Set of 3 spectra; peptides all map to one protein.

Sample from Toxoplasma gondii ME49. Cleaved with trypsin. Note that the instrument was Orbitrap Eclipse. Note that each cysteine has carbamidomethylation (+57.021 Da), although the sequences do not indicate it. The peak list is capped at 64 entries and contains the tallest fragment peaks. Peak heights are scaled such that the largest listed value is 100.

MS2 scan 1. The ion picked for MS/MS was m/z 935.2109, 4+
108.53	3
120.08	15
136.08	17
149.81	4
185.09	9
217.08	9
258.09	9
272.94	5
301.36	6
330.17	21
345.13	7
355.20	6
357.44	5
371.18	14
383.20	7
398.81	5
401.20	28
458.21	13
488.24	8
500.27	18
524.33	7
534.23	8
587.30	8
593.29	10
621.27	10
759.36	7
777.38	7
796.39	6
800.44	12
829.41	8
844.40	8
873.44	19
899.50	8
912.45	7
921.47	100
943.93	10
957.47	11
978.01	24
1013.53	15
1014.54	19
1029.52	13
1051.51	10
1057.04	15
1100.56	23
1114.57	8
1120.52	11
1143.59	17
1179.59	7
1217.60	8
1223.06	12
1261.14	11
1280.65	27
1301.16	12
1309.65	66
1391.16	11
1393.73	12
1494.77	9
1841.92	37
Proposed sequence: TDLAVSPCLYPSFSSSALPSYTLHEDVFEHIVR 99%
Fragment ions:
921.47,y15++
1309.65,y23++
1841.92,y15
401.20,b4
1280.65,y10
978.01,y16++
1100.56,y19++
330.17,b3
1014.54,y8
873.44,y23+++
500.27,b5
136.08,imm(Y)
1143.59,y9
1057.04,y18++
1013.53,y17++
120.08,imm(F)
371.18,int(PCL)
458.21,int(SPCL)
800.44,y6
1393.73,y11
1301.16,y23-NH3++
1391.16,y24++
1261.14,y22++
1120.52,b10
957.47,b9
1494.77,y12
217.08,b2
185.09,int(SP)
258.09,int(PC)
844.40,b8
587.30,b6
534.23,int(PCLY)
899.50,y7
1217.60,b11
829.41,y13++
345.13,int(SPC)
383.20,b4-H2O
912.45,y15-H2O++
524.33,y4
355.20,int(AVSP)

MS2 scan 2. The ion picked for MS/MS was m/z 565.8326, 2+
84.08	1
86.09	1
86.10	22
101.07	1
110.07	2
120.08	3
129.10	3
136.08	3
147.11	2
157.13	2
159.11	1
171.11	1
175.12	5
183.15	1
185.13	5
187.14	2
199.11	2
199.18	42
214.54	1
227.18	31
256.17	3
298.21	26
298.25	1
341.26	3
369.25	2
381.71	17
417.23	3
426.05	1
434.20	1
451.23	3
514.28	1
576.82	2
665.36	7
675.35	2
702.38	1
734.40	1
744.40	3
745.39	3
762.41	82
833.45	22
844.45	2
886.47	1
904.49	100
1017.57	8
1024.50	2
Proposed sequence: LLAAPTLFER 99%
Fragment ions:
904.49,y8
762.41,y6
199.18,a2
227.18,b2
298.21,b3
833.45,y7
86.10,imm(L/I)
381.71,y6++
1017.57,y9
665.36,y5
175.12,y1
185.13,int(LA)
745.39,y6-NH3
120.08,imm(F)
256.17,int(LAA)
341.26,a4
417.23,y7++
744.40,y6-H2O
451.23,y3
369.25,b4
157.13,int(LA-CO)
199.11,int(PT)
886.47,y8-H2O
434.20,y3-NH3
171.11,int(PT-CO)

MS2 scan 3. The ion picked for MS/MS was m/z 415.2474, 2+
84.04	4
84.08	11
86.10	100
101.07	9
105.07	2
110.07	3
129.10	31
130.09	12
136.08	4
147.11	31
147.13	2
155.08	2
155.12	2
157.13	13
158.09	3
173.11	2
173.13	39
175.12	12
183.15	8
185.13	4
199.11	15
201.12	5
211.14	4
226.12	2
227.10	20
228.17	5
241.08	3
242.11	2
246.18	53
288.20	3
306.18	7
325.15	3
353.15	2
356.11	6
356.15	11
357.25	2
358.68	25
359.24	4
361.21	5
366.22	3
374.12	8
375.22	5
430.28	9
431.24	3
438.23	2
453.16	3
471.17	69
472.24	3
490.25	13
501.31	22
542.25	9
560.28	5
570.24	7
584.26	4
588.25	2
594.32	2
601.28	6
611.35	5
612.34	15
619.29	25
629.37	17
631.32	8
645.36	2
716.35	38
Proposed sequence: LSQAAALR 99%
Fragment ions:
86.10,imm(L/I)
173.13,a2
501.31,y5
629.37,y6
175.12,y1
430.28,y4
101.07,imm(Q)
201.12,b2
84.04,imm(Q-NH3)
359.24,y3
158.09,y1-NH3
288.20,y2
Further peaks fit a co-eluting peptide: LPEEDVK, charge 2, m/z 415.22; its peaks: y1 147.11, b2 211.14, y2 246.18, y3 361.21, y4 490.25, b5 584.26, y5 619.29, y6 716.35

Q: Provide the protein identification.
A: Actin like protein ALP2a (ALP2A, A0A125YYA2).

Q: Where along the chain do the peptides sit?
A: TDLAVSPCLYPSFSSSALPSYTLHEDVFEHIVR (62-94), LSQAAALR (302-309), LLAAPTLFER (519-528).

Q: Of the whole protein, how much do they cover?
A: The sequence coverage is 51 of 568 residues, equal to 9%.